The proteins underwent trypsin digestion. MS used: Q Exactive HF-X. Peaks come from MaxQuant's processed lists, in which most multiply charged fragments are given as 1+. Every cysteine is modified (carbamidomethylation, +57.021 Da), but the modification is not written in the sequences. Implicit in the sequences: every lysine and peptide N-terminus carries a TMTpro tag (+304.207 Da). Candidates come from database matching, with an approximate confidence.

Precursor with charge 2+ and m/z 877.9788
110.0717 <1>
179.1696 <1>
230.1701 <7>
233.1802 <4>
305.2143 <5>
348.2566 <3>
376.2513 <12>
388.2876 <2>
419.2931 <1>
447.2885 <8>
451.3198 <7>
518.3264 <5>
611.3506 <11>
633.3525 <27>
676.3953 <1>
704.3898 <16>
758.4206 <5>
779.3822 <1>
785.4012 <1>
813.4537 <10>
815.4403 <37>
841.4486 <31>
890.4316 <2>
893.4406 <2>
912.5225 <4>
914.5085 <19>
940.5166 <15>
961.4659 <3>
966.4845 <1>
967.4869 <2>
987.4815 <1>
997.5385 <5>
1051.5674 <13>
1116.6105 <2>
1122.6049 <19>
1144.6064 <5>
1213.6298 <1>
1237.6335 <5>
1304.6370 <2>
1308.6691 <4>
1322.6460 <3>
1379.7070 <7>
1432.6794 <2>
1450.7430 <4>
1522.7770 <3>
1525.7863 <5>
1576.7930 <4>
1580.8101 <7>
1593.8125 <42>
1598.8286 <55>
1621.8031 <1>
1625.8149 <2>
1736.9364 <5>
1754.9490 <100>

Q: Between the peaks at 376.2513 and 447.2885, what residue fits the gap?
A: gap=71.0372; residue=alanine (A); residue mass=71.0371

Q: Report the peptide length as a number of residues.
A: It contains 11 residues.

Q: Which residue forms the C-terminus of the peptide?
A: That is lysine (K).

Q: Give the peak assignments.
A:
451.32: y1 +K
611.35: y2 +C
758.42: y3 +F
815.44: y4 +G
914.51: y5 +V
1051.57: y6 +H
1122.60: y7 +A
1237.63: y8 +D
1308.67: y9 +A
1379.71: y10 +A
376.25: b1 +A
447.29: b2 +A
518.33: b3 +A
633.35: b4 +D
704.39: b5 +A
841.45: b6 +H
940.52: b7 +V
997.54: b8 +G
1144.61: b9 +F
1304.64: b10 +C
348.26: a1
419.29: a2
676.40: a5
813.45: a6
912.52: a7
1116.61: a9
1754.95: prec
110.07: immonium H
305.21: intact tag

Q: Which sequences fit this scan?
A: AAADAHVGFCK, 0.99